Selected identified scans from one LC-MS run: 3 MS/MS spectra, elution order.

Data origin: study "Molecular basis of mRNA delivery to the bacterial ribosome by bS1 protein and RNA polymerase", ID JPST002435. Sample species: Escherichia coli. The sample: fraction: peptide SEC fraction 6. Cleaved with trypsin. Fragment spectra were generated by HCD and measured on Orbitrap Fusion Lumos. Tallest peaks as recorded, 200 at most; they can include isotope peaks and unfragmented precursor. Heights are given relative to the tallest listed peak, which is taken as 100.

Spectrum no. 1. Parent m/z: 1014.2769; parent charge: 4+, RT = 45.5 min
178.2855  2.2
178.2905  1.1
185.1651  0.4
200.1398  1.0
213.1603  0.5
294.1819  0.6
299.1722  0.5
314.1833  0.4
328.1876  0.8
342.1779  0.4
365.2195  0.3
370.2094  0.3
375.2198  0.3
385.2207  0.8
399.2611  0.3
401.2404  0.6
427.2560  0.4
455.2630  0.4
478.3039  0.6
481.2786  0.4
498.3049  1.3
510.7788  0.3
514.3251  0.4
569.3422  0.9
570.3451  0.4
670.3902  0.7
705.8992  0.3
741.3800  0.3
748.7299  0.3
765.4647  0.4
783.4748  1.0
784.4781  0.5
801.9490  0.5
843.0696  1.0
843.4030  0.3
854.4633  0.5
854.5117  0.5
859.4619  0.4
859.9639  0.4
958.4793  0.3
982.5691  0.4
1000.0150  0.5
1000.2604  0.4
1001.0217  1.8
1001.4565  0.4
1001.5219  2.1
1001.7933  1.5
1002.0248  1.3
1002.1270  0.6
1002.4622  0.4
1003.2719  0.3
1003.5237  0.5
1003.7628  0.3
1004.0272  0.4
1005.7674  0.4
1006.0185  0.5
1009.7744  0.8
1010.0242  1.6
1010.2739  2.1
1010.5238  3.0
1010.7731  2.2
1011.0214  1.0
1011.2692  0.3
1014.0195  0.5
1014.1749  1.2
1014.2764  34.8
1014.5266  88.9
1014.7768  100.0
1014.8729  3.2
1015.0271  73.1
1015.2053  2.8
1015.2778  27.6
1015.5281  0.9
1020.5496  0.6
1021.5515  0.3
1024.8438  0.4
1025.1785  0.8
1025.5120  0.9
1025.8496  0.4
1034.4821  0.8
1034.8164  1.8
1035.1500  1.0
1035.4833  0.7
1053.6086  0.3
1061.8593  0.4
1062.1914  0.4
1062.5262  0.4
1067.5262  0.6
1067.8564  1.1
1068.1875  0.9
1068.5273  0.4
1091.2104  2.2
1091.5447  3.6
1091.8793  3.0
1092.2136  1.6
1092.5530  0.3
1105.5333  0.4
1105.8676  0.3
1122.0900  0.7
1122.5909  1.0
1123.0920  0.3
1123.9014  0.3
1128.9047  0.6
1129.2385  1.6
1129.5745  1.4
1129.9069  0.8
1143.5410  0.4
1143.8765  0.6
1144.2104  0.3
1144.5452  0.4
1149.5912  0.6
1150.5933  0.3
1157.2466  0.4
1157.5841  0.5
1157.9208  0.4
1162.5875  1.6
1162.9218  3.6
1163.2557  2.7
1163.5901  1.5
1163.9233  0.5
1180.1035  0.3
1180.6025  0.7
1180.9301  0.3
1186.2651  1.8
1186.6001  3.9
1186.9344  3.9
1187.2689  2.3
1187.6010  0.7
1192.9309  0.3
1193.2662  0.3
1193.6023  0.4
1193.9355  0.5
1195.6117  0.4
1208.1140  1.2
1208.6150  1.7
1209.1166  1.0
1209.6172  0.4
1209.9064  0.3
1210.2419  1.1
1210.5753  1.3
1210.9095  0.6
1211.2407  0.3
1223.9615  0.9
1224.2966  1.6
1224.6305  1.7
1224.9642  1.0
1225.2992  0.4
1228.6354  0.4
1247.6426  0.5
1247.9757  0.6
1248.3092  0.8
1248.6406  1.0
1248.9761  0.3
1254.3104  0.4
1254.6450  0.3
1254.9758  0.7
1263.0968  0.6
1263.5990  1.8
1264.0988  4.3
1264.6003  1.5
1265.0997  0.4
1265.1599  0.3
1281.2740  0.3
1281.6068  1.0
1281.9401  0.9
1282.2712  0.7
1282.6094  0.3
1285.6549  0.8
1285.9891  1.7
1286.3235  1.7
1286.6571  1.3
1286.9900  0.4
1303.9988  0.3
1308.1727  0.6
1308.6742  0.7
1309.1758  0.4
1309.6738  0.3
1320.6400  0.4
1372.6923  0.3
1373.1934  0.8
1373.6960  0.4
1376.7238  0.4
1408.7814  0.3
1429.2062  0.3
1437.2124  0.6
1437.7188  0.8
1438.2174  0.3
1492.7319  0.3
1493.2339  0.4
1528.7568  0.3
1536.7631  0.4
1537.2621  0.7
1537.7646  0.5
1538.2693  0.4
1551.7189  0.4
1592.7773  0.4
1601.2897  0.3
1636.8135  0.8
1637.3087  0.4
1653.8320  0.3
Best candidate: AKNALATIAQAQEESLGDNKPADDLLNLEGVDRDLAFK, 0.99
Formula: C174H285N49O62; Explained intensity: 82%; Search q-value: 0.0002; Species: Escherichia coli
Marked peaks: y2 (294.18), y3 (365.22), y4 (478.30), y6++ (375.22), y9 (1020.55), y9++ (510.78), y10 (1149.59), y12 (1376.72), y14++ (801.95), y15++ (859.46), y18++ (1001.02), y20++ (1122.09), y22++ (1208.11), y24++ (1308.17), y25++ (1372.69), y26++ (1437.21), y26+++ (958.48), y28++ (1536.76), y28+++ (1024.84), y29+++ (1067.53), y30+++ (1091.21), y31+++ (1128.90), y32+++ (1162.59), y33+++ (1186.27), y34+++ (1223.96), y35+++ (1247.64), y36+++ (1285.65), b2 (200.14), b3 (314.18), b4 (385.22), b5 (498.30), b6 (569.34), b7 (670.39), b8 (783.47), b9 (854.51), b10 (982.57), b11 (1053.61), b22+++ (741.38), b34+++ (1192.93), b36+++ (1254.31), y9-NH3 (1003.52), y27-NH3++ (1492.73), b5-NH3 (481.28), b8-H2O (765.46), p-H2O++++ (1009.77), p-NH3++++ (1010.02), p++++ (1014.28), int(NAL) (299.17), int(NALA) (370.21), int(LATI) (399.26), b6 iso1 (570.35), b8 iso1 (784.48), y15++ iso1 (859.96), y18++ iso1 (1001.52), y18++ iso2 (1002.02), p-NH3++++ iso1 (1010.27), p-NH3++++ iso2 (1010.52), p-NH3++++ iso3 (1010.77), p++++ iso1 (1014.53), p++++ iso2 (1014.78), p++++ iso3 (1015.03), y9 iso1 (1021.55), y28+++ iso1 (1025.18), y28+++ iso2 (1025.51), y28+++ iso3 (1025.85), y29+++ iso1 (1067.86), y29+++ iso2 (1068.19), y29+++ iso3 (1068.53), y30+++ iso1 (1091.54), y30+++ iso2 (1091.88), y30+++ iso3 (1092.21), y20++ iso1 (1122.59), y20++ iso2 (1123.09), y31+++ iso1 (1129.24), y31+++ iso2 (1129.57), y31+++ iso3 (1129.91), y10 iso1 (1150.59), y32+++ iso1 (1162.92), y32+++ iso2 (1163.26), y32+++ iso3 (1163.59), y33+++ iso1 (1186.60), y33+++ iso2 (1186.93), y33+++ iso3 (1187.27), b34+++ iso1 (1193.27), b34+++ iso2 (1193.60), b34+++ iso3 (1193.94), y22++ iso1 (1208.62), y22++ iso2 (1209.12), y22++ iso3 (1209.62), y34+++ iso1 (1224.30), y34+++ iso2 (1224.63), y34+++ iso3 (1224.96), y35+++ iso1 (1247.98), y35+++ iso2 (1248.31), y35+++ iso3 (1248.64), b36+++ iso1 (1254.65), b36+++ iso2 (1254.98), y36+++ iso1 (1285.99), y36+++ iso2 (1286.32), y36+++ iso3 (1286.66), y24++ iso1 (1308.67), y24++ iso2 (1309.18), y24++ iso3 (1309.67), y25++ iso1 (1373.19), y25++ iso2 (1373.70), y26++ iso1 (1437.72), y26++ iso2 (1438.22), y27-NH3++ iso1 (1493.23), y28++ iso1 (1537.26), y28++ iso2 (1537.76), y28++ iso3 (1538.27)

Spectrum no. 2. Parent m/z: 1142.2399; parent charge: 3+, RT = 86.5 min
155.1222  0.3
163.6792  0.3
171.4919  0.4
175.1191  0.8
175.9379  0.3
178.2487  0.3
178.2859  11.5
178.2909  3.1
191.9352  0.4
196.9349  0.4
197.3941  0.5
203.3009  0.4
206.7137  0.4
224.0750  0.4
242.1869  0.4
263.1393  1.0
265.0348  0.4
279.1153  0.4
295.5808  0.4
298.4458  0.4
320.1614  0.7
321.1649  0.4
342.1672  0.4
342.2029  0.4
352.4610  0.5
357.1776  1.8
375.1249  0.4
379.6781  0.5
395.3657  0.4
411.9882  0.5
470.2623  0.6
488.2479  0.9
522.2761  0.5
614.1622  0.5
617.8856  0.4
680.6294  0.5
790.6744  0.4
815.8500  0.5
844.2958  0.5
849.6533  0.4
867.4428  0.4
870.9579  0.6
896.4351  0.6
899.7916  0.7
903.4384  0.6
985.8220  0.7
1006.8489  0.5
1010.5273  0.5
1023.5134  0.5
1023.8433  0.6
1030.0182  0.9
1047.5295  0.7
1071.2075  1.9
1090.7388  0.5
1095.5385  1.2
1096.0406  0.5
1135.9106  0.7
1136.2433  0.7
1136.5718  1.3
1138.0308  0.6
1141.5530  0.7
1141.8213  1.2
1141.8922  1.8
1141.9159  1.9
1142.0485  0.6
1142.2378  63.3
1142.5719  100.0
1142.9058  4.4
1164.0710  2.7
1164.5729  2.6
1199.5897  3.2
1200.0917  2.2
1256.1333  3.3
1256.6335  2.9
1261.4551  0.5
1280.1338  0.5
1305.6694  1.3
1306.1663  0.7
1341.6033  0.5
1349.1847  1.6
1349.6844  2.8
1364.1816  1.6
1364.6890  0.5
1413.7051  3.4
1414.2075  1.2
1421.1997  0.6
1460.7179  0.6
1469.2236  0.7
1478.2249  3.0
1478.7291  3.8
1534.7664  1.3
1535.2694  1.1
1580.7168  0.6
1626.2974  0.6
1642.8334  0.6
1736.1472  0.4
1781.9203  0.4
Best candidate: VDAAIEESVIAHMNELLIALSDDAELSREDR, 0.90
Formula: C144H238N40O54S; Explained intensity: 80%; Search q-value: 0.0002; Species: Escherichia coli
Marked peaks: y1 (175.12), y8++ (488.25), y18++ (1030.02), y19++ (1095.54), y20++ (1164.07), y21++ (1199.59), y22++ (1256.13), y23++ (1305.67), y24++ (1349.18), y25++ (1413.71), y26++ (1478.22), y27++ (1534.77), b4 (357.18), b5 (470.26), b19++ (1010.53), y26-H2O++ (1469.22), b9-H2O (896.44), p+++ (1142.24), y19++ iso1 (1096.04), p+++ iso1 (1142.57), p+++ iso2 (1142.91), y20++ iso1 (1164.57), y21++ iso1 (1200.09), y22++ iso1 (1256.63), y23++ iso1 (1306.17), y24++ iso1 (1349.68), y25++ iso1 (1414.21), y26++ iso1 (1478.73), y27++ iso1 (1535.27)

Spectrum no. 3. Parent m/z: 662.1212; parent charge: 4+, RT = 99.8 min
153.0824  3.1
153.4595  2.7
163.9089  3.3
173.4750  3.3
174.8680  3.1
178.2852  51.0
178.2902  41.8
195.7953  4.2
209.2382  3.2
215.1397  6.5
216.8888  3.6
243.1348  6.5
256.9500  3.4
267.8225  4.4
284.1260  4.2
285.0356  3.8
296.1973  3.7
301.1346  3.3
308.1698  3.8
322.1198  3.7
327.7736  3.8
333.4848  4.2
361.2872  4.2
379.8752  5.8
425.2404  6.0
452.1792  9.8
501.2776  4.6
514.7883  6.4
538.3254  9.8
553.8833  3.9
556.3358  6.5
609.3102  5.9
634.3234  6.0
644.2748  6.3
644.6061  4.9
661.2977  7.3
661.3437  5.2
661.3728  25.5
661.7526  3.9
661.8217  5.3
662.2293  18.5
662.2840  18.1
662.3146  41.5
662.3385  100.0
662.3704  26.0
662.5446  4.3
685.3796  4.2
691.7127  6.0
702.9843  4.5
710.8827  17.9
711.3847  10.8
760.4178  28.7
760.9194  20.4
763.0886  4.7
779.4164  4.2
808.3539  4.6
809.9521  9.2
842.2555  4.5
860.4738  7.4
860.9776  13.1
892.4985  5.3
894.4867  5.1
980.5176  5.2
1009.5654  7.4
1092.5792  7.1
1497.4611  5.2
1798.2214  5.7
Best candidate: ELVTLLEQTVVNTLAELGIEAHPR, 0.90
Formula: C117H197N31O38; Explained intensity: 26%; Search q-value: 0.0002; Species: Escherichia coli
Marked peaks: y5 (609.31), y7 (779.42), y8 (892.50), y10 (1092.58), y13++ (710.88), y14++ (760.42), y15++ (809.95), y16++ (860.47), b2 (243.13), b5 (556.34), y18-NH3++ (980.52), b4-H2O (425.24), b5-H2O (538.33), b9-H2O (1009.57), a2 (215.14), y13++ iso1 (711.38), y14++ iso1 (760.92), y16++ iso1 (860.98)